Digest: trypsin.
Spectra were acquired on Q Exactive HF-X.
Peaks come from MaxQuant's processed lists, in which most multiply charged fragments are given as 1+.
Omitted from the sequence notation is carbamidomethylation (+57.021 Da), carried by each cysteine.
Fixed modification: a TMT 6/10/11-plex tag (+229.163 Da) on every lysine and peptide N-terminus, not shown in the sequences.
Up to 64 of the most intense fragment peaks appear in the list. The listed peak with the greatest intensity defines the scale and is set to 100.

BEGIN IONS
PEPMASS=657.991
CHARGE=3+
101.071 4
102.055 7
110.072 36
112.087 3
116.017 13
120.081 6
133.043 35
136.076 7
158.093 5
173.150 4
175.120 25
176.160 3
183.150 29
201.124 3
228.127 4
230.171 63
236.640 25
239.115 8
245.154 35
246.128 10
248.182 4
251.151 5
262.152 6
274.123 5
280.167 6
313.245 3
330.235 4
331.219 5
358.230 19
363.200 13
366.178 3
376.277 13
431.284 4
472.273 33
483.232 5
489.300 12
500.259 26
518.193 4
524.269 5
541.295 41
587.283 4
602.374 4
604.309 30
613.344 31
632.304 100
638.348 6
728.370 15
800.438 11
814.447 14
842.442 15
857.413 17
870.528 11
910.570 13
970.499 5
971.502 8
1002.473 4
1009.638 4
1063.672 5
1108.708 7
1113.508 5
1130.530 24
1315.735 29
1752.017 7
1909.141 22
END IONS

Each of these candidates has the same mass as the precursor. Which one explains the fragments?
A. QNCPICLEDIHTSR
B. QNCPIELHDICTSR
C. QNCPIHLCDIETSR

A fits best. The b and y ion matches total 14 for A, 8 for B and 8 for C.

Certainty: very high, 99%
Labelled peaks: 101.07 is immonium Q, 102.06 is immonium E, 110.07 is immonium H, 112.09 is immonium R-17, 133.04 is immonium C(cam), 158.09 is y1-17, 175.12 is y1, 230.17 is whole tag, 239.12 is internal-HT, 246.13 is internal-IC-28, 251.15 is internal-IH, 262.15 is y2, 274.12 is internal-IC, 330.24 is a1, 358.23 is b1, 363.20 is y3, 366.18 is internal-DIH, 472.27 is b2, 483.23 is y4-17, 500.26 is y4, 518.19 is internal-CLED, 604.31 is a3, 613.34 is y5, 632.30 is b3, 728.37 is y6, 814.45 is a5, 842.44 is b5, 857.41 is y7, 970.50 is y8, 1002.47 is b6, 1113.51 is y9-17, 1130.53 is y9